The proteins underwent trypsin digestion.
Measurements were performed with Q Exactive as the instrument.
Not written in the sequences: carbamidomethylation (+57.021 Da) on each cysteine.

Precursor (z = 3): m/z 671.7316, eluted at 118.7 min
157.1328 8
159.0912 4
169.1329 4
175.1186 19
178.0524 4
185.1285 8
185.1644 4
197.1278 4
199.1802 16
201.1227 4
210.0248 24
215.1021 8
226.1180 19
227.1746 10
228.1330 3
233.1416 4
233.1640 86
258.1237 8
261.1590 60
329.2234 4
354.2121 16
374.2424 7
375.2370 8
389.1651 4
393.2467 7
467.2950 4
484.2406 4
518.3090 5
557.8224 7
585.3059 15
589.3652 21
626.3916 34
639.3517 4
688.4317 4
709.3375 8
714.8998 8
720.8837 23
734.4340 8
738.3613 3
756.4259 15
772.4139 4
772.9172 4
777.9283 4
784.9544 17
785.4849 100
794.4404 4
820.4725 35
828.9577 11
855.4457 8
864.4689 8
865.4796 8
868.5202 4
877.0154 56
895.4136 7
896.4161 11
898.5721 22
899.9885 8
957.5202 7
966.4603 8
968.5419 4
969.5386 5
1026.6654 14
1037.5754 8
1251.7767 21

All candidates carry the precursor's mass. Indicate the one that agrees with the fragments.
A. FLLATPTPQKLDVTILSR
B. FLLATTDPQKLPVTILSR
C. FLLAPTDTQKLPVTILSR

B (FLLATTDPQKLPVTILSR). b and y ions matched in the spectrum: 11 for A, 16 for B and 13 for C.

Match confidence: very strong, 99%
Fragment assignments: 157.1328 internal LA-CO; 169.1329 internal PV-CO; 175.1186 y1; 185.1285 internal LA; 197.1278 internal PV; 199.1802 internal LL-CO; 201.1227 internal VT; 226.1180 internal PQ; 227.1746 internal LL; 233.1640 a2; 261.1590 b2; 354.2121 internal PQK; 374.2424 b3; 375.2370 y3; 389.1651 internal ATTD; 393.2467 y7++; 467.2950 internal PQKL; 589.3652 y5; 626.3916 y11++; 688.4317 y6; 734.4340 y13++; 784.9544 y14++; 785.4849 y7; 820.4725 y15++; 877.0154 y16++; 898.5721 y8; 1026.6654 y9; 1251.7767 y11